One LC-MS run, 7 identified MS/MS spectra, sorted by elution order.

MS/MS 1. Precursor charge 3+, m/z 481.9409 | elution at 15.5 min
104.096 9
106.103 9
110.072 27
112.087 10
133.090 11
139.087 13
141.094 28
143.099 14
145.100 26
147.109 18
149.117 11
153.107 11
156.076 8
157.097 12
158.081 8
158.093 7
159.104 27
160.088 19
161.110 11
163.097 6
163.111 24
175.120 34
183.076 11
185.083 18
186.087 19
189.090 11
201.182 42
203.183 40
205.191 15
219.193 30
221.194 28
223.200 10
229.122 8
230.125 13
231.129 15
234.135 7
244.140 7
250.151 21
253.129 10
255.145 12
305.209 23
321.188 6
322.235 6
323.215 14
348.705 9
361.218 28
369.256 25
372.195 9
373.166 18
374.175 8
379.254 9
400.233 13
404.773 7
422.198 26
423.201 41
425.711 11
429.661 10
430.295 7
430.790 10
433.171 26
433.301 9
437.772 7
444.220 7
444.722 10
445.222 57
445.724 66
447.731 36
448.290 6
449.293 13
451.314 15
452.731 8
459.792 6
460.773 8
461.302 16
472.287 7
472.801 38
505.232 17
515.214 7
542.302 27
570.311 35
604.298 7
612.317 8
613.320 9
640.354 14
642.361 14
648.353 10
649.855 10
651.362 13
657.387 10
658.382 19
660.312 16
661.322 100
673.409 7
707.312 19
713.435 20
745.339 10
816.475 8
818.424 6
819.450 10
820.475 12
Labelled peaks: 112.09 is imm R-NH3; 158.09 is y1-NH3; 175.12 is y1; 244.14 is y2-H2O; 305.21 is intact tag; 361.22 is y3; 369.26 is b1++; 404.77 is b2++; 542.30 is b4++; 707.31 is y6
Candidates:
- (itraq8)-K(itraq8)AC(cam)DVSR - probable, 85%
Chemical formula: C46[13C]14H106N18[15N]2O18S
Precursor mass error: -8.0 ppm
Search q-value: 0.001

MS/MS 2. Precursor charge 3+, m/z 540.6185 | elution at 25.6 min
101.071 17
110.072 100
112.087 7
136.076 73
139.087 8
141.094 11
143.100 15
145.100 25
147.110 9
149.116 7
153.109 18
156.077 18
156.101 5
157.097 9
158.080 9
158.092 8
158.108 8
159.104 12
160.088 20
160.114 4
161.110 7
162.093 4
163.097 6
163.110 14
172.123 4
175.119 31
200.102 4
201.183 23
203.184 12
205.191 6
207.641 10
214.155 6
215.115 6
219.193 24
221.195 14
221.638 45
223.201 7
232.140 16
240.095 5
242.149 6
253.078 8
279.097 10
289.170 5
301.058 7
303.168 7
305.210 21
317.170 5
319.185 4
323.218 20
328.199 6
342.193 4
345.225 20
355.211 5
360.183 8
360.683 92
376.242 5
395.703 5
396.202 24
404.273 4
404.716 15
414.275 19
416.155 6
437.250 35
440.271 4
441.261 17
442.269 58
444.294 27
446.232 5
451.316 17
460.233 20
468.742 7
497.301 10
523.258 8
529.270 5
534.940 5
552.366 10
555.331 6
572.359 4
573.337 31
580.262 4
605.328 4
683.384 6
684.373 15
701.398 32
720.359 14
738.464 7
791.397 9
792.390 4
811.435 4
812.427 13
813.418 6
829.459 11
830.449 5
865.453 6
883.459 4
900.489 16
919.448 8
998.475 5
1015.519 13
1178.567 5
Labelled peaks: 101.07 is imm Q; 110.07 is imm H; 112.09 is imm R-NH3; 136.08 is imm Y; 158.09 is y1-NH3; 175.12 is y1; 200.10 is AQ internal; 215.12 is y2-NH3; 221.64 is b1++; 232.14 is y2; 279.10 is YD internal; 303.17 is b2++; 305.21 is intact tag; 328.20 is y3-NH3; 342.19 is y6-H2O++; 345.23 is y3; 360.68 is b3++; 396.20 is b4++; 414.28 is a1; 442.27 is b1; 444.29 is y4; 460.23 is b5++; 534.94 is precursor-NH3+++; 555.33 is y5-H2O; 573.34 is y5; 580.26 is b7-NH3++; 605.33 is b2; 683.38 is y6-H2O; 684.37 is y6-NH3; 701.40 is y6; 720.36 is b3; 791.40 is b4; 811.44 is y7-H2O; 812.43 is y7-NH3; 829.46 is y7; 883.46 is y8-NH3; 900.49 is y8; 919.45 is b5; 998.48 is y9-NH3; 1015.52 is y9; 1178.57 is y10
Candidates:
- (itraq8)-HYDAQQEVLGR - confident, 99%
Chemical formula: C63[13C]7H110N21[15N]O22
Precursor mass error: -2.1 ppm
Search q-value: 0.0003

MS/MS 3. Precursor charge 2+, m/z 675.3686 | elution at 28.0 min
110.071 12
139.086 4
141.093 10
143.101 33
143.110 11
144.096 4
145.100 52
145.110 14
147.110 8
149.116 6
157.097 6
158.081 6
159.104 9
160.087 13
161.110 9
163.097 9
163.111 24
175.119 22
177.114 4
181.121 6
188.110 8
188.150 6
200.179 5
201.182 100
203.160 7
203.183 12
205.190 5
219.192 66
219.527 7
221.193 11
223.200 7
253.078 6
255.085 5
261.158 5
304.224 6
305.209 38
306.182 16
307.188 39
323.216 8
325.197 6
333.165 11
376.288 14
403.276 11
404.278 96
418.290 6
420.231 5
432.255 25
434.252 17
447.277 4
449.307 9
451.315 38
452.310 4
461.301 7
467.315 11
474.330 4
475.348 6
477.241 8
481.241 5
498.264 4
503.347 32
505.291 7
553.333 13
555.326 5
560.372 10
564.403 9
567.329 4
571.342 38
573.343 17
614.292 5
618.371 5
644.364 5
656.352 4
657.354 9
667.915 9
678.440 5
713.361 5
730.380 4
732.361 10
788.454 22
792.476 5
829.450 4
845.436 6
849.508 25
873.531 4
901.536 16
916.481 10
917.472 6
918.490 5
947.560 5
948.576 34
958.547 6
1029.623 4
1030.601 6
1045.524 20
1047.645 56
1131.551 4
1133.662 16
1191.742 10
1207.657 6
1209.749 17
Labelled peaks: 175.12 is y1; 305.21 is intact tag; 432.26 is y4; 434.25 is b1; 505.29 is b2; 618.37 is b3; 732.36 is y8; 845.44 is y9; 916.48 is y10; 918.49 is b7
Candidates:
- (itraq8)-EALGGADSGLR - probable, 90%
Chemical formula: C49[13C]7H96N17[15N]O20
Precursor mass error: -2.0 ppm
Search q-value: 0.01

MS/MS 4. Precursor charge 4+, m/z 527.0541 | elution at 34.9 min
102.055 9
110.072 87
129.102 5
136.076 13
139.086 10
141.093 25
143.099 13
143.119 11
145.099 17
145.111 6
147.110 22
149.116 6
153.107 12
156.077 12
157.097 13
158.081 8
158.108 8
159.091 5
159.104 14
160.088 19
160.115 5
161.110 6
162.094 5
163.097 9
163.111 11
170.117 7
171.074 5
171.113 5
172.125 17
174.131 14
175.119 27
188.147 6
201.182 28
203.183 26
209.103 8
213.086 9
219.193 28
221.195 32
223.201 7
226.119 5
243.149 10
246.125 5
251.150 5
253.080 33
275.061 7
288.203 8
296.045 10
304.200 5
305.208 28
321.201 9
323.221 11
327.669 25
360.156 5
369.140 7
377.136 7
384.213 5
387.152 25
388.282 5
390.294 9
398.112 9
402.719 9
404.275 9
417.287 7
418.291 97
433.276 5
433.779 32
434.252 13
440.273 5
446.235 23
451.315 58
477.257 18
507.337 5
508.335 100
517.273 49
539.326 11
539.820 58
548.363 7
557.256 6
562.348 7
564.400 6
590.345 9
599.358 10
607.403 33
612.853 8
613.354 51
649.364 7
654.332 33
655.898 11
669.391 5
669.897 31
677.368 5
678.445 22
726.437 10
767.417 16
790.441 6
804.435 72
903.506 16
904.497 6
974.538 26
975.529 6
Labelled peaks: 102.06 is imm E; 110.07 is imm H; 175.12 is y1; 327.67 is y6++; 360.16 is PDF internal; 384.21 is y7++; 433.78 is b2++; 434.25 is b1; 446.24 is y4; 517.27 is y5; 539.82 is b4++; 613.35 is b5++; 654.33 is y6; 669.90 is b6++; 726.44 is b7++; 767.42 is y7
Candidates:
- (itraq8)-EK(itraq8)PDFIIHAAAER - confident, 99%
Chemical formula: C81[13C]14H153N25[15N]2O26
Precursor mass error: -0.8 ppm
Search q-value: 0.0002

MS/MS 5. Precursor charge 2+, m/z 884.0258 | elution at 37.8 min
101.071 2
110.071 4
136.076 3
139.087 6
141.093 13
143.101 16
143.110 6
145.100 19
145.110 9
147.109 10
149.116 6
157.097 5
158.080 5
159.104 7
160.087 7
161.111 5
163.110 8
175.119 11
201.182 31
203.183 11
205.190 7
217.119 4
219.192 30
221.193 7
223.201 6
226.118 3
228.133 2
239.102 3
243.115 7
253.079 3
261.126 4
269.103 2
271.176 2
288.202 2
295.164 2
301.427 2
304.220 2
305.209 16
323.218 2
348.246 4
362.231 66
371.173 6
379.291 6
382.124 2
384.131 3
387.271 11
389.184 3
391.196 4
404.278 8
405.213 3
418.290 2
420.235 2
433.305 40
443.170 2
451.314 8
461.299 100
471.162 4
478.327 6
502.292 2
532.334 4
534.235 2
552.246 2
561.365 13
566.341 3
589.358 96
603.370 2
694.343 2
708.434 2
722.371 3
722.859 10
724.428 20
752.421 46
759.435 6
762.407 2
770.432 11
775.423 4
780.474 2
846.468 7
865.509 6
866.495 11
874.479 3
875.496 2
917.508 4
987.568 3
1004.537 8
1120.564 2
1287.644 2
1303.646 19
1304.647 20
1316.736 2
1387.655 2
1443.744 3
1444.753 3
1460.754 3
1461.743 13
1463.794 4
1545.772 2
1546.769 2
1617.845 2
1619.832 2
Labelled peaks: 101.07 is imm Q; 305.21 is intact tag; 404.28 is b1; 433.31 is y1-H2O; 451.31 is y1; 532.33 is b2; 566.34 is y2; 603.37 is b3; 775.42 is b5; 780.47 is y4; 874.48 is b6; 875.50 is precursor-NH3++; 987.57 is b7; 1316.74 is b10
Candidates:
- (itraq8)-VQAGDVITIDK(itraq8) - probable, 90%
Chemical formula: C64[13C]14H135N19[15N]2O24
Precursor mass error: -1.6 ppm
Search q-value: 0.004

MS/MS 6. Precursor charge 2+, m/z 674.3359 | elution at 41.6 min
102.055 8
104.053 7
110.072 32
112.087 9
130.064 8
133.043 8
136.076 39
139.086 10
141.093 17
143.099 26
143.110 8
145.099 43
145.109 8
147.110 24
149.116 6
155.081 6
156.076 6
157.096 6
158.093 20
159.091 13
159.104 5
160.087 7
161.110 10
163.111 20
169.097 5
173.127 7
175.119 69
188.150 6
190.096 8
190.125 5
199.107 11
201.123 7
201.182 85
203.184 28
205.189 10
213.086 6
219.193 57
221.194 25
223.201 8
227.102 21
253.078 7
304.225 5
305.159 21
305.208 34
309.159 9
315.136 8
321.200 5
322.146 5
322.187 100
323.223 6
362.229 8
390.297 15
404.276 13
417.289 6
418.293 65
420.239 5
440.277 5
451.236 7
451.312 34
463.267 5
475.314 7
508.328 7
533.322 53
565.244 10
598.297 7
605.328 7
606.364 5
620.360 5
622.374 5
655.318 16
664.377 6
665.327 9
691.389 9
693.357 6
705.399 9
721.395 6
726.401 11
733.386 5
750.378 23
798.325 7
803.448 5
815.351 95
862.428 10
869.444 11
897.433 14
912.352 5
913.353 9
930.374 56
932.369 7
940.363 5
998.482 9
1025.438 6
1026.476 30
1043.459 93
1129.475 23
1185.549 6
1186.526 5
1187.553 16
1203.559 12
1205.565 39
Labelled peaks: 102.06 is imm E; 112.09 is imm R-NH3; 133.04 is imm C(cam); 158.09 is y1-NH3; 175.12 is y1; 305.16 is y2-NH3; 322.19 is y2; 390.30 is a1; 418.29 is b1; 451.24 is y3; 533.32 is b2; 598.30 is y4; 655.32 is y5; 665.33 is precursor-H2O++; 693.36 is b3; 750.38 is b4; 798.33 is y6-NH3; 815.35 is y6; 869.44 is a5; 897.43 is b5; 912.35 is y7-H2O; 913.35 is y7-NH3; 930.37 is y7; 1026.48 is b6
Candidates:
- (itraq8)-IDC(cam)GFEFR - confident, 99%
Chemical formula: C53[13C]7H90N15[15N]O17S
Precursor mass error: -1.7 ppm
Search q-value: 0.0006

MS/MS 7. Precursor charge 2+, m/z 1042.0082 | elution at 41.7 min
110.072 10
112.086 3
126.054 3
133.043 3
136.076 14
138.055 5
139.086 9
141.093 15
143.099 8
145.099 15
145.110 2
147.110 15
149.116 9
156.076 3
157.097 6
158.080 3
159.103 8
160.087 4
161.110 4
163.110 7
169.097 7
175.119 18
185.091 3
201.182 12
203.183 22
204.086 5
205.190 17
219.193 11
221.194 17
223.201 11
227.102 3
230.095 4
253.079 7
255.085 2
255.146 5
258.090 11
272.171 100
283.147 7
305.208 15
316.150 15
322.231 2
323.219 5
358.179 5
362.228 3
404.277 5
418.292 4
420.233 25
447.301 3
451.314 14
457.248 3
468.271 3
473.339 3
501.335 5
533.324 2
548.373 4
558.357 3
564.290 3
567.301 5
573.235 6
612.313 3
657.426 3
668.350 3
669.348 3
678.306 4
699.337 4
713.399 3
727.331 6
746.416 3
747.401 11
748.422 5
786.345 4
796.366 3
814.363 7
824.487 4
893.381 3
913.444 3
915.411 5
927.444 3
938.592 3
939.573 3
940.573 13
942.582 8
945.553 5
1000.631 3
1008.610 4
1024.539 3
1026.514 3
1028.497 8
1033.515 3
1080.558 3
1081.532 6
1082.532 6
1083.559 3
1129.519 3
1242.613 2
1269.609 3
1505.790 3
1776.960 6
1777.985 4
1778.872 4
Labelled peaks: 133.04 is imm C(cam); 136.08 is imm Y; 420.23 is b1; 451.31 is y1; 564.29 is b3; 913.44 is b5; 1033.52 is precursor-NH3++; 1083.56 is y6; 1129.52 is b7; 1242.61 is b8
Candidates:
- (itraq8)-DGSWYSELC(cam)TEK(itraq8) - probable, 90%
Chemical formula: C77[13C]14H139N21[15N]2O30S
Precursor mass error: -8.2 ppm
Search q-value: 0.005

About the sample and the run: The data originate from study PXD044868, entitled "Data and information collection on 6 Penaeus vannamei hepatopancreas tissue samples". In terms of species, the sample is from Penaeus vannamei. Conditions of this sample: material: hepatopancreas; treatment: white spot syndrome virus infection; time: 12 h post infection. The digestion used trypsin. Instrument of acquisition: Q Exactive HF.